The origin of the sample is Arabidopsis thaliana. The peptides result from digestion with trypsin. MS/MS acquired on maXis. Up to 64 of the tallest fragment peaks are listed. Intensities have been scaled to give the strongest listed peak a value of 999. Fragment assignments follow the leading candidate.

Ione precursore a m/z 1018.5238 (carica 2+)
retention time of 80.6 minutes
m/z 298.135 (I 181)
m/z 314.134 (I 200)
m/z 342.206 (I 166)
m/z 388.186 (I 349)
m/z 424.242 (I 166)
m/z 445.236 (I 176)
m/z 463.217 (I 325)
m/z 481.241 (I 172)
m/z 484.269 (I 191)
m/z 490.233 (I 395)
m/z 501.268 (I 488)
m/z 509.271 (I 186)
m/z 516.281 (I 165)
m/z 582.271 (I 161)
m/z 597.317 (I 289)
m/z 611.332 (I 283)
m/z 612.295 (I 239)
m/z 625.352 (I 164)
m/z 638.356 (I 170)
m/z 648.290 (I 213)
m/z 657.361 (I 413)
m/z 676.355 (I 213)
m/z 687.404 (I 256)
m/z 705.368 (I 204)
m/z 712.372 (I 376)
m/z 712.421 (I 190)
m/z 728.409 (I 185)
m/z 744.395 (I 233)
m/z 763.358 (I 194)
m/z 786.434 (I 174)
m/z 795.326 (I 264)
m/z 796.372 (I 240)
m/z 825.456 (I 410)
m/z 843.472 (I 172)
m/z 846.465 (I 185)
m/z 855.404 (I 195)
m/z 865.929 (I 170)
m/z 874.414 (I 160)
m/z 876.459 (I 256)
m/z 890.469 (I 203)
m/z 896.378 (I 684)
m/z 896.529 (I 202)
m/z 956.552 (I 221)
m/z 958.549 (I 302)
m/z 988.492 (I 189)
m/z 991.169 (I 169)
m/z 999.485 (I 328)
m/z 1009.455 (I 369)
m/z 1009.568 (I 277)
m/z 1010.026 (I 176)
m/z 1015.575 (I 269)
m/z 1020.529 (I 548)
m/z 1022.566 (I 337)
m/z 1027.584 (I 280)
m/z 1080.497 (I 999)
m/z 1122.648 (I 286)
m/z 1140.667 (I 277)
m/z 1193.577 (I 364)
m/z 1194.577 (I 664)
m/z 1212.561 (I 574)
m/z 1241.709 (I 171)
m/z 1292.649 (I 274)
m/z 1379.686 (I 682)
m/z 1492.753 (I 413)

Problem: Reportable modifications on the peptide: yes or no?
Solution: Yes: oxidation on M13.

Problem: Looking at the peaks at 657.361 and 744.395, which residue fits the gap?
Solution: gap=87.034; residue=serine (S); residue mass=87.032

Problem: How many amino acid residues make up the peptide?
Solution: A total of 19 residues.

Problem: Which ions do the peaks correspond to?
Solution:
y4 490.233
y6 +SA 648.290
y7 +M(ox) 795.326
y8 +T 896.378
y9 +L 1009.455
y10 +A 1080.497
y11 +L 1193.577
y12 +V 1292.649
y13 +S 1379.686
y14 +L 1492.753
b6 657.361
b7 +S 744.395
b8 +V 843.472
b9 +L 956.552
b10 +A 1027.584
b11 +L 1140.667
b12 +T 1241.709
b8-H2O 825.456
b10-H2O 1009.568
b11-H2O 1122.648
parent-NH3^2+ 1010.026

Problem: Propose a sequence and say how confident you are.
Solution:
- MLADILSVLALTM(ox)SAEGER [0.99]